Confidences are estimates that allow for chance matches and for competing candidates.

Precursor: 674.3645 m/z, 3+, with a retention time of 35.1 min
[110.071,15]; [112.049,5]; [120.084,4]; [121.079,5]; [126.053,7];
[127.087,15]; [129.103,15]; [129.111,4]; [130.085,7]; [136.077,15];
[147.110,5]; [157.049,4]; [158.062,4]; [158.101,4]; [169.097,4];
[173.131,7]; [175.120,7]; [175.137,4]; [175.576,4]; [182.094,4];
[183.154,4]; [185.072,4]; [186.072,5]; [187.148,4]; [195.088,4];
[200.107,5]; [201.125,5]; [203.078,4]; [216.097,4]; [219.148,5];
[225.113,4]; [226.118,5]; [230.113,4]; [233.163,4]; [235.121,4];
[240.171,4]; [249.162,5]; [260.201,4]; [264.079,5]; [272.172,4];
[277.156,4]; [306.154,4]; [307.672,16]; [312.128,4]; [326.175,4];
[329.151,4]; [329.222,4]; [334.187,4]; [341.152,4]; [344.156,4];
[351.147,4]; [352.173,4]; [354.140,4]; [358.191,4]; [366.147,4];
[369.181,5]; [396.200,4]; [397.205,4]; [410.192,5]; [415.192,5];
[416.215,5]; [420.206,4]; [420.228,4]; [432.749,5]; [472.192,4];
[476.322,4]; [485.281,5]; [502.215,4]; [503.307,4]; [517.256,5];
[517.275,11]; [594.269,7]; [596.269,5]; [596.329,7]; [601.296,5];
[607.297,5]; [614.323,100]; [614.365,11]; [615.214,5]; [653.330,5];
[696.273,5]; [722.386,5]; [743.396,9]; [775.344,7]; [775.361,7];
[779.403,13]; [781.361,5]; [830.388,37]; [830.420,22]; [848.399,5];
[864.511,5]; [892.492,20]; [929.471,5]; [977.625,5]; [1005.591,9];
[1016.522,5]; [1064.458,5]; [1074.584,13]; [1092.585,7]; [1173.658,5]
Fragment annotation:
- 110.071: H immonium
- 173.131: a2
- 175.120: y1
- 201.125: b2
- 307.672: y6^2
- 369.181: PPSS internal
- 420.228: y4
- 517.275: y5
- 596.329: b12^2
- 614.323: y6
- 722.386: b7
- 779.403: b8
- 830.388: y8
- 892.492: b9
- 929.471: y9
- 1005.591: b10
- 1074.584: b11-H2O
- 1092.585: b11
- 1173.658: b12-H2O
Leading candidate: VTSPHSLGILSVSEPPSSAR
Match confidence: 0.99
Modified residues: none
Molecular formula: C87H145N25O30
Calculated monoisotopic mass: 2020.0589 Da
Precursor error: +6.3 ppm
Cleavages seen: 11 of 19
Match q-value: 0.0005
Residues whose order the peaks leave open: V1-T2, S3-L7, S13-E14, S17-A19

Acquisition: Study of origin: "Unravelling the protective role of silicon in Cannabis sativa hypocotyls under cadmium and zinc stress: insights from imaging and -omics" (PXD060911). The sample derives from Cannabis sativa. Sample details: material: hypocotyl; treatment: cadmium + silicon. Enzyme: trypsin. Run on TripleTOF 6600, fragmented with CID.